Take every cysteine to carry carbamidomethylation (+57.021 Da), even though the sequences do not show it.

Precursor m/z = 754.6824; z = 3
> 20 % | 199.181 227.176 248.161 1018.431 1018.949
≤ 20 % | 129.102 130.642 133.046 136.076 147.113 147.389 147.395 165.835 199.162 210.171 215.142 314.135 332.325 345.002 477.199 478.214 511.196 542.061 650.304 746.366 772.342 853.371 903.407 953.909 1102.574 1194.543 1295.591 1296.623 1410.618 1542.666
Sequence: IIETTYMDTGTKEETADDTK
Estimated probability: 0.99
Not ruled out: none
Chemical formula: C94H152N22O40S; Monoisotopic mass: 2261.0257 Da; Precursor error: -0.1 ppm; Intensity explained: 60%; Observed mass: 2261.025 Da; Stretches of unproven order: T4-M7, G10-E14, T15-A16
Ions assigned:
y1-H2O	129.102
imm(Y)	136.076
y1	147.113
a2	199.181
b2	227.176
y2	248.161
y4	478.214
y6	650.304
y17^2	953.909
y18^2	1018.431
y11	1194.543
y12	1295.591
y13	1410.618

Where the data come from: The study's record names Spodoptera frugiperda and Trichoplusia ni. Conditions of this sample: strain: High Five; material: cells; extract: tryptic peptides, high pH reversed-phase prefractionated; method: MaxQuant Andromeda peak list, HCD FTMS. The protein sample was treated with trypsin for digestion. Peaks come from MaxQuant's processed lists, in which most multiply charged fragments are given as 1+.